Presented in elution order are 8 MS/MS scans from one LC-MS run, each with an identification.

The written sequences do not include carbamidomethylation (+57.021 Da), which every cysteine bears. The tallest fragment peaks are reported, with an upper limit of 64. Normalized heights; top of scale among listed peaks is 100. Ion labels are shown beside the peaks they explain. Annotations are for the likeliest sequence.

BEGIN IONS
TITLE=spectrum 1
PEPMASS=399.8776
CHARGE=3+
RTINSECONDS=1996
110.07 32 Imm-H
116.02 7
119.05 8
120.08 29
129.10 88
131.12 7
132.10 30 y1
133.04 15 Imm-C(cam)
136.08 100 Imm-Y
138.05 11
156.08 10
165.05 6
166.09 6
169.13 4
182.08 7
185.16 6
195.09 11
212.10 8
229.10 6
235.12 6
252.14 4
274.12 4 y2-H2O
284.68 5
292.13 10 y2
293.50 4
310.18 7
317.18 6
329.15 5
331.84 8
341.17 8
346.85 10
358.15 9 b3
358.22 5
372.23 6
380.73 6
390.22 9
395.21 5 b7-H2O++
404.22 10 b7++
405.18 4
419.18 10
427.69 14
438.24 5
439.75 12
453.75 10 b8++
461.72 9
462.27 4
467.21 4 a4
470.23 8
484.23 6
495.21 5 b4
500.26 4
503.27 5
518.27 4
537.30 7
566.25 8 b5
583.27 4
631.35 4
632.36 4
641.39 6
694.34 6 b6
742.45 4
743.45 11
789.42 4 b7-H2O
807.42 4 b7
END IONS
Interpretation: YGHHAKIVCL
Match probability: 99%
Chemical formula: C54H84N16O13S | Matched intensity: 38% | Protein's organism: Homo sapiens | Residues the ladder does not order: Y1-H3

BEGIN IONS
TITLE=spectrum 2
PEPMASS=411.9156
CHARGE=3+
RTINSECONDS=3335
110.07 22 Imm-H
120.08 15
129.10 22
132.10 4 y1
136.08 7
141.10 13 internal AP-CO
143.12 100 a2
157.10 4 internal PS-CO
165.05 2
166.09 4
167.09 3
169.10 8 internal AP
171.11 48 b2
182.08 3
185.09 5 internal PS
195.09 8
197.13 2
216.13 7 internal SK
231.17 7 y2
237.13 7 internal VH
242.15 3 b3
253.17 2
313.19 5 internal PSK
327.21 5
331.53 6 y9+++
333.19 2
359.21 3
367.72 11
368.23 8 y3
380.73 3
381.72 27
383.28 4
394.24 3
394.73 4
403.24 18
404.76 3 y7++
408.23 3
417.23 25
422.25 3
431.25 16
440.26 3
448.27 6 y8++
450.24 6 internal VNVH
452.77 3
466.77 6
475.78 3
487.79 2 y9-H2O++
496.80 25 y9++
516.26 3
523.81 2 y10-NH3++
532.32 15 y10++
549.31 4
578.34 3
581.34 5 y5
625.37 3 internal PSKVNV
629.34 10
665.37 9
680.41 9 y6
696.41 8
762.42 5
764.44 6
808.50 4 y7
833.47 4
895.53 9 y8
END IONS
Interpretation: AVAPSKVNVHVL
Match probability: 99%
Chemical formula: C56H96N16O15 | Matched intensity: 56% | Protein's organism: Homo sapiens | Residues the ladder does not order: A1-V2, N8-V9

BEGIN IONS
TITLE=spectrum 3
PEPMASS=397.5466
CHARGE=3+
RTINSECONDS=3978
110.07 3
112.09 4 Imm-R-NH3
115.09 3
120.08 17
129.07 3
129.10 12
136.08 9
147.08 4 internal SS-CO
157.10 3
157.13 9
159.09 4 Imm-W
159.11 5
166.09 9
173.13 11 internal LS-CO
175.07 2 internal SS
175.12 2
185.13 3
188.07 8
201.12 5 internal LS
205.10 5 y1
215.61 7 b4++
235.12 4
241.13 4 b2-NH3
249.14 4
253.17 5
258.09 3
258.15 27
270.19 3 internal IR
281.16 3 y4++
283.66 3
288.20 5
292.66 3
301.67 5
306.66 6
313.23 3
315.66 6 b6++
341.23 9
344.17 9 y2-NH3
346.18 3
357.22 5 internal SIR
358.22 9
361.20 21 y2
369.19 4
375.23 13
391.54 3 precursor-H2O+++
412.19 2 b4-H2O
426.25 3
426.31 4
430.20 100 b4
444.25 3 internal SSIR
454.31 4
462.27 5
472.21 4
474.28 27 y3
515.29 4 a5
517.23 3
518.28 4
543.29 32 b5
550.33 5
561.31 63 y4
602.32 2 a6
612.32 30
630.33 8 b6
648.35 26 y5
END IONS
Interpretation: TRGDLSSIRW
Match probability: 99%
Chemical formula: C51H83N17O16 | Matched intensity: 59% | Protein's organism: Homo sapiens | Residues the ladder does not order: T1-D4

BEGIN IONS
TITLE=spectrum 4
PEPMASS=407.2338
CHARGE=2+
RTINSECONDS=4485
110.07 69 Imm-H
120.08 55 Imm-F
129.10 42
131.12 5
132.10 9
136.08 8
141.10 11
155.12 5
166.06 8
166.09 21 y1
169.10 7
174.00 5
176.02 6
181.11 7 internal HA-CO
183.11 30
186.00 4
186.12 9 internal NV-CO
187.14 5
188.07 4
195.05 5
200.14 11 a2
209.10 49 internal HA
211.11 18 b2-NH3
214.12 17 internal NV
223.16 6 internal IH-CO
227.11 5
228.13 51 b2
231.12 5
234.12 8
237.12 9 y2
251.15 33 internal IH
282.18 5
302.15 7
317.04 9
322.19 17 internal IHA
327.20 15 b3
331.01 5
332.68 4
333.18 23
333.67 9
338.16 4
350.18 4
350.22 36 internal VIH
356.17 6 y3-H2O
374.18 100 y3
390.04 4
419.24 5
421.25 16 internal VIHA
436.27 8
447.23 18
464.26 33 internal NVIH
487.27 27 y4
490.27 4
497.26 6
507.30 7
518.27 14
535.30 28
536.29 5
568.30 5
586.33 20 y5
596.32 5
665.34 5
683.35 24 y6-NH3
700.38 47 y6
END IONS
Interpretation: INVIHAF
Match probability: 99%
Chemical formula: C39H60N10O9 | Matched intensity: 66% | Protein's organism: Homo sapiens | Residues the ladder does not order: none

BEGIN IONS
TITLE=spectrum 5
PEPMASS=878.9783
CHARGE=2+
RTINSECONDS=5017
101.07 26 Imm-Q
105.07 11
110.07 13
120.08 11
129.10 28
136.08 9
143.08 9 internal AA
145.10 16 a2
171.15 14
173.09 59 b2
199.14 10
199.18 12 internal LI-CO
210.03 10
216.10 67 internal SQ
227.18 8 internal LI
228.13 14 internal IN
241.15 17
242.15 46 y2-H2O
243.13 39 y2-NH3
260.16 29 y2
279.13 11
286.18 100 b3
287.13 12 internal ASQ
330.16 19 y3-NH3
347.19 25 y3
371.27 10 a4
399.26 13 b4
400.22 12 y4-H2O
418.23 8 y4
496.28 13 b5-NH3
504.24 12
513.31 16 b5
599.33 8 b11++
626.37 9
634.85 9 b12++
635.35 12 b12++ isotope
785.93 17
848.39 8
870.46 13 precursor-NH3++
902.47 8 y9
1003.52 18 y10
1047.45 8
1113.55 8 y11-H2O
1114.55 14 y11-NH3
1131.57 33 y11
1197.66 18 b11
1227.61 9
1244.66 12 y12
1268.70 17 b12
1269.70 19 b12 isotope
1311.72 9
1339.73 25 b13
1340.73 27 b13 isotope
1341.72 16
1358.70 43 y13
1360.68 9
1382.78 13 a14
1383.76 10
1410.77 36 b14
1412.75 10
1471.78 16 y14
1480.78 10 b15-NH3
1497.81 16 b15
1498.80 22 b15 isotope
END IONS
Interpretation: TALINIQTRGEAAASQL
Match probability: 99%
Chemical formula: C74H129N23O26 | Matched intensity: 79% | Protein's organism: Homo sapiens | Residues the ladder does not order: T1-A2, R9-E11, Q16-L17

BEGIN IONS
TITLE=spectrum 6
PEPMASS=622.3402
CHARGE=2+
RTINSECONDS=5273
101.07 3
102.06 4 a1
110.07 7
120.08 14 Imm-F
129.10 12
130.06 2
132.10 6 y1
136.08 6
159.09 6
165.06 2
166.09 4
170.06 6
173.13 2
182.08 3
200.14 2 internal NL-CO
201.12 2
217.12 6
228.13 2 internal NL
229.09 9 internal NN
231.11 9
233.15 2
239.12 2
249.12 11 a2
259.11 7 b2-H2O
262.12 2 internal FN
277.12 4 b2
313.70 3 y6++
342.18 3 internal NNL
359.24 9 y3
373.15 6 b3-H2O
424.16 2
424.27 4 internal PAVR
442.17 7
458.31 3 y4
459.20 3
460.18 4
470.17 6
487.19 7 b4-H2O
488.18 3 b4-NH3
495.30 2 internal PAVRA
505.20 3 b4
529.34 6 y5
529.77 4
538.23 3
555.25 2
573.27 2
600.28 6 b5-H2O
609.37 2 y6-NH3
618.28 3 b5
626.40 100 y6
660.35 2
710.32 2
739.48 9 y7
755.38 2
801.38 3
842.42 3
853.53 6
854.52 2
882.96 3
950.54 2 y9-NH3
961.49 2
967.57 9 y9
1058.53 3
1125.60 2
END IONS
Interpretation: EFNNLPAVRAL
Match probability: 99%
Chemical formula: C56H90N16O16 | Matched intensity: 64% | Protein's organism: Homo sapiens | Residues the ladder does not order: E1-F2, R9-A10

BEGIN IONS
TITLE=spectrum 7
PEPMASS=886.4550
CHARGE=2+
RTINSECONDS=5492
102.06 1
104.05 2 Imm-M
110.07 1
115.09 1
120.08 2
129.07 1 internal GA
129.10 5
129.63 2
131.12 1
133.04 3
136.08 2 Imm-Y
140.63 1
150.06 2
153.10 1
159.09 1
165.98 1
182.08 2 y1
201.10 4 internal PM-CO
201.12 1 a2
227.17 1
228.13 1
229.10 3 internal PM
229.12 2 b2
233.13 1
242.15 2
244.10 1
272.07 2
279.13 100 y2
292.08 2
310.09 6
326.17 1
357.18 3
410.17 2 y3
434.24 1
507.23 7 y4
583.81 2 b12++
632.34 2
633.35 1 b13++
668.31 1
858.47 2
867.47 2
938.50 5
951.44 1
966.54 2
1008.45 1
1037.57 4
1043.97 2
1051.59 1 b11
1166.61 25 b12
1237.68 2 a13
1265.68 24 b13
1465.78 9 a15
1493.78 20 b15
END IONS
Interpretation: LDAPAVRVTGADVPMPY
Match probability: 90%
Chemical formula: C79H126N20O24S | Matched intensity: 76% | Protein's organism: Homo sapiens | Residues the ladder does not order: L1-D2, A3-A11

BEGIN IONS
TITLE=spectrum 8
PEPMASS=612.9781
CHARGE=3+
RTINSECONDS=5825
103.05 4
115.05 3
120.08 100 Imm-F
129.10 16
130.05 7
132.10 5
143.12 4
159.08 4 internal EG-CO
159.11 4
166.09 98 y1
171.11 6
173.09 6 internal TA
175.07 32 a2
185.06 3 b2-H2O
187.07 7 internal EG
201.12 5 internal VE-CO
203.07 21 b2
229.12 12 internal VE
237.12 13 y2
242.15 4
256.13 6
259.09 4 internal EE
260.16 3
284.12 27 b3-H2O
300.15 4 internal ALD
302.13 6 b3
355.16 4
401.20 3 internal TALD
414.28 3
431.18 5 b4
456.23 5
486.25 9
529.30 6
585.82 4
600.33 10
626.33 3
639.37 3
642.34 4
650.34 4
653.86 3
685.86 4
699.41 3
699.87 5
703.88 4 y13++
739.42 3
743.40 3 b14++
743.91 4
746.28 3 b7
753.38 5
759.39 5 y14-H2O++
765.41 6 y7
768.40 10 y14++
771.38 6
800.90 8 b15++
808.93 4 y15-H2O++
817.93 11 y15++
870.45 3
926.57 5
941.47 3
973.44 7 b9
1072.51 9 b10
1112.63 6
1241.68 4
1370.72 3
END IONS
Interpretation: DSVEEGEKVVKTALDAF
Match probability: 99%
Chemical formula: C80H129N19O30 | Matched intensity: 70% | Protein's organism: Homo sapiens | Residues the ladder does not order: D1-S2, E5-E7, K8-V9, K11-L14

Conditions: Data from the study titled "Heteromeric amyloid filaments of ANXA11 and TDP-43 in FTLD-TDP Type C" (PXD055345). The sample was obtained from Homo sapiens. Cleavage enzyme: chymotrypsin. Fragmentation: HCD; instrument: Q Exactive Plus.